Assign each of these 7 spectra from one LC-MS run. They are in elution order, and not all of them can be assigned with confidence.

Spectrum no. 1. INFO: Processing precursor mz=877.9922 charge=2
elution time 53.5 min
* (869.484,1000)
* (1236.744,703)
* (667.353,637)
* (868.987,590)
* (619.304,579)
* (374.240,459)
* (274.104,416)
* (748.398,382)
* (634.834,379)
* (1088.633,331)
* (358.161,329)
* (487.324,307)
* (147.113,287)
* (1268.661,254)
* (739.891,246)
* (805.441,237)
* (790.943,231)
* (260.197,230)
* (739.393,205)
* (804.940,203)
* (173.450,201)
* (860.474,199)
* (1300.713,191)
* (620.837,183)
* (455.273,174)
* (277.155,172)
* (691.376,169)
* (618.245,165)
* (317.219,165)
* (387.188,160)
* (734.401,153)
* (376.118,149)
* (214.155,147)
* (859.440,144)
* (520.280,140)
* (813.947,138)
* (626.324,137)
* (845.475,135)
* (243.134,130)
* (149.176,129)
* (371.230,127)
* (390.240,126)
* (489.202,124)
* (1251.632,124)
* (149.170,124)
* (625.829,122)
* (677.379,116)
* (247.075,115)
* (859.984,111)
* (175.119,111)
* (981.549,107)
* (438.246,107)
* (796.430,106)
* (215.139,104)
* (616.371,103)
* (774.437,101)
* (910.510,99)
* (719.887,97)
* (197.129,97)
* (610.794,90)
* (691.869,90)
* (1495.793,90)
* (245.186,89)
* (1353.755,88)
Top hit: QIGRPDTK(+14.02)ASAELGGIK (good, 90%)
What each peak is:
* (869.484,1000) = parent-NH3 2+
* (1236.744,703) = ?
* (667.353,637) = b(6)
* (868.987,590) = parent-H2O 2+
* (619.304,579) = ?
* (374.240,459) = y(4)
* (274.104,416) = ?
* (748.398,382) = b(15) 2+
* (634.834,379) = b(12) 2+
* (1088.633,331) = y(11)
* (358.161,329) = ?
* (487.324,307) = y(5)
* (147.113,287) = y(1)
* (1268.661,254) = b(12)
* (739.891,246) = b(15)-NH3 2+
* (805.441,237) = b(16) 2+ iso1
* (790.943,231) = ?
* (260.197,230) = y(2)
* (739.393,205) = b(15)-H2O 2+
* (804.940,203) = b(16) 2+
* (173.450,201) = ?
* (860.474,199) = ?
* (1300.713,191) = y(13)
* (620.837,183) = ?
* (455.273,174) = b(4)
* (277.155,172) = ?
* (691.376,169) = b(13) 2+
* (618.245,165) = ?
* (317.219,165) = y(3)
* (387.188,160) = ?
* (734.401,153) = ?
* (376.118,149) = ?
* (214.155,147) = a(2)
* (859.440,144) = ?
* (520.280,140) = ?
* (813.947,138) = ?
* (626.324,137) = b(12)-NH3 2+
* (845.475,135) = y(9)
* (243.134,130) = int EL
* (149.176,129) = ?
* (371.230,127) = ?
* (390.240,126) = ?
* (489.202,124) = ?
* (1251.632,124) = b(12)-NH3
* (149.170,124) = ?
* (625.829,122) = b(12)-H2O 2+
* (677.379,116) = ?
* (247.075,115) = ?
* (859.984,111) = ?
* (175.119,111) = ?
* (981.549,107) = b(9)
* (438.246,107) = b(4)-NH3
* (796.430,106) = b(16)-NH3 2+
* (215.139,104) = int EL-CO
* (616.371,103) = y(6)
* (774.437,101) = y(8)
* (910.510,99) = b(8)
* (719.887,97) = b(14) 2+
* (197.129,97) = ?
* (610.794,90) = ?
* (691.869,90) = ?
* (1495.793,90) = b(15)
* (245.186,89) = ?
* (1353.755,88) = ?

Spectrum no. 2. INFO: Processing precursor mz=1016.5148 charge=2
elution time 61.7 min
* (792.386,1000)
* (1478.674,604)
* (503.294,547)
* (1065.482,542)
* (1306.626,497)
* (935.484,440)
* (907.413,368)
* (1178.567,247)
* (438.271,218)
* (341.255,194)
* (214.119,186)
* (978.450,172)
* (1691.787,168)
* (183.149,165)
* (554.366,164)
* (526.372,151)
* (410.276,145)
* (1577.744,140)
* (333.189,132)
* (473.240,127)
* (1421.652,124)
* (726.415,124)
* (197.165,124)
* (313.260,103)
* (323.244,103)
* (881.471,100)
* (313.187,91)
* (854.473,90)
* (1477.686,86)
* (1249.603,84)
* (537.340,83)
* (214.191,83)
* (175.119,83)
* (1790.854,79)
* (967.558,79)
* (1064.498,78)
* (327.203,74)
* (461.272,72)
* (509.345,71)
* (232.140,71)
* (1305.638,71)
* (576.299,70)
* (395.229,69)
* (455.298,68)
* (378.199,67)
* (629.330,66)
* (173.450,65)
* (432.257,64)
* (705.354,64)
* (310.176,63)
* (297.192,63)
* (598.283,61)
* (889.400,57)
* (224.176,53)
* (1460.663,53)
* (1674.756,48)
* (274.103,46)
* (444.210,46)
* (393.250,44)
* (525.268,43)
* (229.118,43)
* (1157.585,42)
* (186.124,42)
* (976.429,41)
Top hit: KIVNVGDGAISAN(+0.98)SSDAVTGR (firm, 99%)
What each peak is:
* (792.386,1000) = y(8)
* (1478.674,604) = y(16)
* (503.294,547) = y(5)
* (1065.482,542) = y(11)
* (1306.626,497) = y(14)
* (935.484,440) = ?
* (907.413,368) = y(9)
* (1178.567,247) = y(12)
* (438.271,218) = b(4)-NH3
* (341.255,194) = b(3)
* (214.119,186) = int VN
* (978.450,172) = y(10)
* (1691.787,168) = y(18)
* (183.149,165) = ?
* (554.366,164) = b(5)
* (526.372,151) = a(5)
* (410.276,145) = ?
* (1577.744,140) = y(17)
* (333.189,132) = y(3)
* (473.240,127) = ?
* (1421.652,124) = y(15)
* (726.415,124) = b(7)
* (197.165,124) = ?
* (313.260,103) = a(3)
* (323.244,103) = b(3)-H2O
* (881.471,100) = ?
* (313.187,91) = int VNV
* (854.473,90) = b(9)
* (1477.686,86) = ?
* (1249.603,84) = y(13)
* (537.340,83) = b(5)-NH3
* (214.191,83) = a(2)
* (175.119,83) = y(1)
* (1790.854,79) = y(19)
* (967.558,79) = b(10)
* (1064.498,78) = ?
* (327.203,74) = int IVN
* (461.272,72) = ?
* (509.345,71) = ?
* (232.140,71) = y(2)
* (1305.638,71) = ?
* (576.299,70) = ?
* (395.229,69) = ?
* (455.298,68) = b(4)
* (378.199,67) = ?
* (629.330,66) = ?
* (173.450,65) = ?
* (432.257,64) = y(4)
* (705.354,64) = y(7)
* (310.176,63) = ?
* (297.192,63) = ?
* (598.283,61) = ?
* (889.400,57) = y(9)-H2O
* (224.176,53) = b(2)-H2O
* (1460.663,53) = y(16)-H2O
* (1674.756,48) = y(18)-NH3
* (274.103,46) = int SAN(+0.98)
* (444.210,46) = ?
* (393.250,44) = ?
* (525.268,43) = ?
* (229.118,43) = ?
* (1157.585,42) = ?
* (186.124,42) = int VN-CO
* (976.429,41) = ?

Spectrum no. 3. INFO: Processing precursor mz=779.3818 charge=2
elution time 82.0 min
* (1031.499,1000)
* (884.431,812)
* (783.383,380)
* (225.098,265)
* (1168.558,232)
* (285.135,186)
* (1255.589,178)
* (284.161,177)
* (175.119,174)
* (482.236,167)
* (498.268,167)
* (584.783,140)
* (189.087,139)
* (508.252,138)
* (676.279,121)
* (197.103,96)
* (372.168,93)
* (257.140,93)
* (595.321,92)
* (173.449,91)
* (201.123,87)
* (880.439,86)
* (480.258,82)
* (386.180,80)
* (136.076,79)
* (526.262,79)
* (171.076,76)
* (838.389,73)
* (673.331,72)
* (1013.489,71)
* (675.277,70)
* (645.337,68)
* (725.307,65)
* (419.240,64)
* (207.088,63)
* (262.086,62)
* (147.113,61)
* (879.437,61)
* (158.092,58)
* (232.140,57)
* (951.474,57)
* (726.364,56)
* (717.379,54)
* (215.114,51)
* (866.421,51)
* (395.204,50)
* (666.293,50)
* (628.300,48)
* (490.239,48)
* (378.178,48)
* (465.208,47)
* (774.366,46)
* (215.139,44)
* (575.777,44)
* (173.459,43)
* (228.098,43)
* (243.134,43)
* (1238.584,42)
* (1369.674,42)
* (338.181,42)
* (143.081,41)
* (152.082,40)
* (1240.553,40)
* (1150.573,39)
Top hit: STLSHFTGMISYGR as its M+1 isotope (firm, 99%)
What each peak is:
* (1031.499,1000) = y(9)
* (884.431,812) = y(8)
* (783.383,380) = y(7)
* (225.098,265) = int SH
* (1168.558,232) = y(10)
* (285.135,186) = int HF
* (1255.589,178) = y(11)
* (284.161,177) = b(3)-H2O
* (175.119,174) = y(1)
* (482.236,167) = y(4)
* (498.268,167) = a(5)
* (584.783,140) = y(10) 2+
* (189.087,139) = b(2)
* (508.252,138) = b(5)-H2O
* (676.279,121) = ?
* (197.103,96) = int SH-CO
* (372.168,93) = int SHF
* (257.140,93) = int HF-CO
* (595.321,92) = y(5)
* (173.449,91) = ?
* (201.123,87) = int LS
* (880.439,86) = ?
* (480.258,82) = ?
* (386.180,80) = int HFT
* (136.076,79) = Imm-Y
* (526.262,79) = b(5)
* (171.076,76) = b(2)-H2O
* (838.389,73) = ?
* (673.331,72) = b(6)
* (1013.489,71) = y(9)-H2O
* (675.277,70) = ?
* (645.337,68) = a(6)
* (725.307,65) = ?
* (419.240,64) = ?
* (207.088,63) = int SH-H2O
* (262.086,62) = ?
* (147.113,61) = ?
* (879.437,61) = ?
* (158.092,58) = y(1)-NH3
* (232.140,57) = y(2)
* (951.474,57) = ?
* (726.364,56) = y(6)
* (717.379,54) = ?
* (215.114,51) = y(2)-NH3
* (866.421,51) = y(8)-H2O
* (395.204,50) = y(3)
* (666.293,50) = ?
* (628.300,48) = y(11) 2+
* (490.239,48) = ?
* (378.178,48) = y(3)-NH3
* (465.208,47) = y(4)-NH3
* (774.366,46) = ?
* (215.139,44) = int TL
* (575.777,44) = y(10)-H2O 2+
* (173.459,43) = ?
* (228.098,43) = ?
* (243.134,43) = ?
* (1238.584,42) = ?
* (1369.674,42) = ?
* (338.181,42) = int LSH
* (143.081,41) = ?
* (152.082,40) = ?
* (1240.553,40) = ?
* (1150.573,39) = ?

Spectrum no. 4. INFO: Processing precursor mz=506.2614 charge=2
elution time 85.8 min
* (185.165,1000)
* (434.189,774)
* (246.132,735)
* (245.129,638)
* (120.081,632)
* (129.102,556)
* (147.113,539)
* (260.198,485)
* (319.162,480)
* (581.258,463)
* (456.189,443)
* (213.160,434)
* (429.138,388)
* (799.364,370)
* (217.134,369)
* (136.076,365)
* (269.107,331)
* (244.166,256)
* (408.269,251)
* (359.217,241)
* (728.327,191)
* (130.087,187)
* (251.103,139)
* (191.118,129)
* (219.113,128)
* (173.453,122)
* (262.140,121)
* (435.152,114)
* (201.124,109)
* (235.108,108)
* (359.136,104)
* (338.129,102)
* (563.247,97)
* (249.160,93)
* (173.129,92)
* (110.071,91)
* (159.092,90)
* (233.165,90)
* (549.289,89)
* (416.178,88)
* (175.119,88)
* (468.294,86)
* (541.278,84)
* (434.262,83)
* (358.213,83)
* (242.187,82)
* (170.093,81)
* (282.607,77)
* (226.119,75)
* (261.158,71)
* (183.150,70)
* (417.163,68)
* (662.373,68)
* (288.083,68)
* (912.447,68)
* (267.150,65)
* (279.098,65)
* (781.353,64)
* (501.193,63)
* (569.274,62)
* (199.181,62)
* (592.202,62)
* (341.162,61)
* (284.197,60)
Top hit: VLAFFN(+0.98)GDK (firm, 99%)
What each peak is:
* (185.165,1000) = a(2)
* (434.189,774) = y(4)
* (246.132,735) = ?
* (245.129,638) = ?
* (120.081,632) = Imm-F
* (129.102,556) = y(1)-H2O
* (147.113,539) = y(1)
* (260.198,485) = ?
* (319.162,480) = y(3)
* (581.258,463) = y(5)
* (456.189,443) = ?
* (213.160,434) = b(2)
* (429.138,388) = ?
* (799.364,370) = y(7)
* (217.134,369) = ?
* (136.076,365) = ?
* (269.107,331) = ?
* (244.166,256) = ?
* (408.269,251) = ?
* (359.217,241) = ?
* (728.327,191) = y(6)
* (130.087,187) = y(1)-NH3
* (251.103,139) = ?
* (191.118,129) = int AF-CO
* (219.113,128) = int AF
* (173.453,122) = ?
* (262.140,121) = y(2)
* (435.152,114) = int FN(+0.98)GD
* (201.124,109) = ?
* (235.108,108) = ?
* (359.136,104) = ?
* (338.129,102) = ?
* (563.247,97) = y(5)-H2O
* (249.160,93) = ?
* (173.129,92) = ?
* (110.071,91) = ?
* (159.092,90) = ?
* (233.165,90) = ?
* (549.289,89) = ?
* (416.178,88) = y(4)-H2O
* (175.119,88) = ?
* (468.294,86) = ?
* (541.278,84) = ?
* (434.262,83) = ?
* (358.213,83) = ?
* (242.187,82) = ?
* (170.093,81) = ?
* (282.607,77) = ?
* (226.119,75) = ?
* (261.158,71) = ?
* (183.150,70) = ?
* (417.163,68) = y(4)-NH3
* (662.373,68) = ?
* (288.083,68) = int N(+0.98)GD
* (912.447,68) = y(8)
* (267.150,65) = ?
* (279.098,65) = ?
* (781.353,64) = y(7)-H2O
* (501.193,63) = ?
* (569.274,62) = ?
* (199.181,62) = ?
* (592.202,62) = ?
* (341.162,61) = ?
* (284.197,60) = b(3)

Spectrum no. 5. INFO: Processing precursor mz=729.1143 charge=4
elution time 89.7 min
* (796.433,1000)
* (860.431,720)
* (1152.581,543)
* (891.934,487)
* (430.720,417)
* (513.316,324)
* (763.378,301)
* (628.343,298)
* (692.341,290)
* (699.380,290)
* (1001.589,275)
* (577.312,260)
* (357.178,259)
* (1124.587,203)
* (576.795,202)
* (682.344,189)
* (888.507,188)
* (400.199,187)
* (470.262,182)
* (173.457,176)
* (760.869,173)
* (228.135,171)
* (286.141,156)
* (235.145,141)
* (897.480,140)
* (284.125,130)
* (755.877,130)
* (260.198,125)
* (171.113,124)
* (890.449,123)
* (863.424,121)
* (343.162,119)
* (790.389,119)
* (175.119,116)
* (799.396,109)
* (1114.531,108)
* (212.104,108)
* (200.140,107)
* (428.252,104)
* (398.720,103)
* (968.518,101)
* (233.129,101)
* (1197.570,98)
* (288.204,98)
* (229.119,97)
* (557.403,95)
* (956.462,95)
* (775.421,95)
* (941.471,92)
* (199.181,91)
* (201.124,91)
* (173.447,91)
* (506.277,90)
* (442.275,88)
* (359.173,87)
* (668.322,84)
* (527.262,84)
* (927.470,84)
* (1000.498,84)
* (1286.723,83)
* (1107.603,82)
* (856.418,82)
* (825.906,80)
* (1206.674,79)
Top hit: YVHDN(+0.98)GRLPVPNFSAGGVATPADAALM(+15.99)R (good, 90%)
What each peak is:
* (796.433,1000) = y(8)-CH4SO
* (860.431,720) = y(8)
* (1152.581,543) = b(10)
* (891.934,487) = b(17) 2+
* (430.720,417) = y(8) 2+
* (513.316,324) = y(5)-CH4SO
* (763.378,301) = y(7)
* (628.343,298) = y(6)-CH4SO
* (692.341,290) = y(6)
* (699.380,290) = y(7)-CH4SO
* (1001.589,275) = ?
* (577.312,260) = y(5)
* (357.178,259) = ?
* (1124.587,203) = a(10)
* (576.795,202) = b(10) 2+
* (682.344,189) = b(12) 2+
* (888.507,188) = ?
* (400.199,187) = b(3)
* (470.262,182) = ?
* (173.457,176) = ?
* (760.869,173) = ?
* (228.135,171) = int GVA
* (286.141,156) = ?
* (235.145,141) = a(2)
* (897.480,140) = y(9)-CH4SO
* (284.125,130) = int PAD
* (755.877,130) = b(13) 2+
* (260.198,125) = ?
* (171.113,124) = int VA
* (890.449,123) = ?
* (863.424,121) = b(16) 2+
* (343.162,119) = ?
* (790.389,119) = b(14)-H2O 2+
* (175.119,116) = y(1)
* (799.396,109) = b(14) 2+
* (1114.531,108) = ?
* (212.104,108) = int PN
* (200.140,107) = ?
* (428.252,104) = ?
* (398.720,103) = y(8)-CH4SO 2+
* (968.518,101) = y(10)-CH4SO
* (233.129,101) = ?
* (1197.570,98) = ?
* (288.204,98) = ?
* (229.119,97) = ?
* (557.403,95) = ?
* (956.462,95) = b(8)
* (775.421,95) = ?
* (941.471,92) = b(18) 2+
* (199.181,91) = ?
* (201.124,91) = ?
* (173.447,91) = ?
* (506.277,90) = y(4)
* (442.275,88) = ?
* (359.173,87) = int PNF
* (668.322,84) = ?
* (527.262,84) = b(9) 2+
* (927.470,84) = ?
* (1000.498,84) = ?
* (1286.723,83) = ?
* (1107.603,82) = ?
* (856.418,82) = ?
* (825.906,80) = b(15)-H2O 2+
* (1206.674,79) = ?

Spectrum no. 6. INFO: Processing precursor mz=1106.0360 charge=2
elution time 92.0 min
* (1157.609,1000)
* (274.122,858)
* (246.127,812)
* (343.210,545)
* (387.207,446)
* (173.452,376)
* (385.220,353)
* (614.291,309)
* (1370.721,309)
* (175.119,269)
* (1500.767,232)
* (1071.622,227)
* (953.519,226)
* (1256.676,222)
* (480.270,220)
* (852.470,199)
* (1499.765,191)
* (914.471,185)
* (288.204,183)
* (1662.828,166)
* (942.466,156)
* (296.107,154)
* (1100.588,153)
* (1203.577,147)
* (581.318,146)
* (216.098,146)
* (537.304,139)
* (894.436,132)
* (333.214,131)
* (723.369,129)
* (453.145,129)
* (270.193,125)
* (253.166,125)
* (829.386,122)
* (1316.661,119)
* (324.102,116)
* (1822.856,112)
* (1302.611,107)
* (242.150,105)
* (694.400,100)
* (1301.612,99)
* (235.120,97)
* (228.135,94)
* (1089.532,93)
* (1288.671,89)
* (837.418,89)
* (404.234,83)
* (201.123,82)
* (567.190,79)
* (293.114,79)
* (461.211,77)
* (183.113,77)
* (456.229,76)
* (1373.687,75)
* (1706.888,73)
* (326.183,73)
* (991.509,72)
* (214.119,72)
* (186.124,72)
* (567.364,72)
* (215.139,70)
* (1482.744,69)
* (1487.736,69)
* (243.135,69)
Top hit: C(+57.02)LLC(+57.02)YENVGFTGTLTHPAR as its M+2 isotope (firm, 99%)
What each peak is:
* (1157.609,1000) = y(11)
* (274.122,858) = b(2)
* (246.127,812) = a(2)
* (343.210,545) = y(3)
* (387.207,446) = b(3)
* (173.452,376) = ?
* (385.220,353) = ?
* (614.291,309) = ?
* (1370.721,309) = y(13)
* (175.119,269) = y(1)
* (1500.767,232) = y(14) iso1
* (1071.622,227) = ?
* (953.519,226) = y(9)
* (1256.676,222) = y(12)
* (480.270,220) = y(4)
* (852.470,199) = y(8)
* (1499.765,191) = y(14)
* (914.471,185) = ?
* (288.204,183) = ?
* (1662.828,166) = y(15)
* (942.466,156) = ?
* (296.107,154) = int C(+57.02)Y-CO
* (1100.588,153) = y(10)
* (1203.577,147) = ?
* (581.318,146) = y(5)
* (216.098,146) = ?
* (537.304,139) = ?
* (894.436,132) = ?
* (333.214,131) = ?
* (723.369,129) = ?
* (453.145,129) = int C(+57.02)YE
* (270.193,125) = ?
* (253.166,125) = ?
* (829.386,122) = ?
* (1316.661,119) = ?
* (324.102,116) = int C(+57.02)Y
* (1822.856,112) = y(16)
* (1302.611,107) = ?
* (242.150,105) = ?
* (694.400,100) = y(6)
* (1301.612,99) = ?
* (235.120,97) = int HP
* (228.135,94) = ?
* (1089.532,93) = ?
* (1288.671,89) = ?
* (837.418,89) = ?
* (404.234,83) = ?
* (201.123,82) = ?
* (567.190,79) = int C(+57.02)YEN
* (293.114,79) = int YE
* (461.211,77) = ?
* (183.113,77) = ?
* (456.229,76) = ?
* (1373.687,75) = ?
* (1706.888,73) = ?
* (326.183,73) = y(3)-NH3
* (991.509,72) = ?
* (214.119,72) = int NV
* (186.124,72) = int NV-CO
* (567.364,72) = ?
* (215.139,70) = int TL
* (1482.744,69) = y(14)-NH3
* (1487.736,69) = ?
* (243.135,69) = ?

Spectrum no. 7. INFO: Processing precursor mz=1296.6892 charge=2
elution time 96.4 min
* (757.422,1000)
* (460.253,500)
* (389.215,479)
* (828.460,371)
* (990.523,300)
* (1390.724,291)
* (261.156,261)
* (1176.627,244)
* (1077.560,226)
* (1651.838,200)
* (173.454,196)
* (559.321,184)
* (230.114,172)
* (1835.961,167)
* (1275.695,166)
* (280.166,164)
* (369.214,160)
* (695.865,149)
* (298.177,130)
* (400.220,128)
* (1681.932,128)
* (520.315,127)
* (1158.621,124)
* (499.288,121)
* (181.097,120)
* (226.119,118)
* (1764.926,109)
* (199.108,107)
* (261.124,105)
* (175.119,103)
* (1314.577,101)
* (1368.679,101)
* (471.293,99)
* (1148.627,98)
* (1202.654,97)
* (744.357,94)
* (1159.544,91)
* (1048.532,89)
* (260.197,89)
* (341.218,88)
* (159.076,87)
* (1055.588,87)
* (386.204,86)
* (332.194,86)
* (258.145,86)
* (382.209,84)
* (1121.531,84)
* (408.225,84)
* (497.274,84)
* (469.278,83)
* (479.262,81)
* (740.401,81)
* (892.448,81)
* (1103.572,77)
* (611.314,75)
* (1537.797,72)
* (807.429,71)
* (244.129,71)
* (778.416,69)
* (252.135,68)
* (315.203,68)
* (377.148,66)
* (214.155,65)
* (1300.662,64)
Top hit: TGAIGVYAK(+14.02)DSVVDFNIAPTVAGANK (fair, 75%); or TGAIGVYAKD(+14.02)SVVDFNIAPTVAGANK (speculative, 10%)
Same sequence; the site is what is uncertain.
What each peak is for the leading candidate:
* (757.422,1000) = y(8)
* (460.253,500) = y(5)
* (389.215,479) = y(4)
* (828.460,371) = y(9)
* (990.523,300) = b(10)
* (1390.724,291) = b(14)
* (261.156,261) = y(2)
* (1176.627,244) = b(12)
* (1077.560,226) = b(11)
* (1651.838,200) = b(16)
* (173.454,196) = ?
* (559.321,184) = y(6)
* (230.114,172) = b(3)
* (1835.961,167) = b(18)
* (1275.695,166) = b(13)
* (280.166,164) = int PTV-H2O
* (369.214,160) = int APTV
* (695.865,149) = b(14) 2+
* (298.177,130) = int PTV
* (400.220,128) = b(5)
* (1681.932,128) = ?
* (520.315,127) = ?
* (1158.621,124) = b(12)-H2O
* (499.288,121) = b(6)
* (181.097,120) = int PT-H2O
* (226.119,118) = ?
* (1764.926,109) = b(17)
* (199.108,107) = int PT
* (261.124,105) = ?
* (175.119,103) = ?
* (1314.577,101) = ?
* (1368.679,101) = ?
* (471.293,99) = a(6)
* (1148.627,98) = a(12)
* (1202.654,97) = y(12)
* (744.357,94) = ?
* (1159.544,91) = ?
* (1048.532,89) = ?
* (260.197,89) = ?
* (341.218,88) = int AIGV
* (159.076,87) = b(2)
* (1055.588,87) = y(11)
* (386.204,86) = ?
* (332.194,86) = y(3)
* (258.145,86) = int K(+14.02)D
* (382.209,84) = b(5)-H2O
* (1121.531,84) = ?
* (408.225,84) = ?
* (497.274,84) = int PTVAGA
* (469.278,83) = ?
* (479.262,81) = ?
* (740.401,81) = y(8)-NH3
* (892.448,81) = ?
* (1103.572,77) = ?
* (611.314,75) = ?
* (1537.797,72) = b(15)
* (807.429,71) = ?
* (244.129,71) = y(2)-NH3
* (778.416,69) = ?
* (252.135,68) = ?
* (315.203,68) = ?
* (377.148,66) = int DFN
* (214.155,65) = int AK(+14.02)
* (1300.662,64) = y(13)-NH3

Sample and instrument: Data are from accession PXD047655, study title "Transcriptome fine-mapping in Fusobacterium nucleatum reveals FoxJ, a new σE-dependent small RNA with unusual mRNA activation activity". Sample source (organism): Fusobacterium nucleatum subsp. nucleatum ATCC 23726. Recorded for this sample: strain: ATCC 23726; material: cells; genome: NZ_CP028109.1. Digestion: trypsin. Note that the data were acquired on Orbitrap Fusion with HCD fragmentation.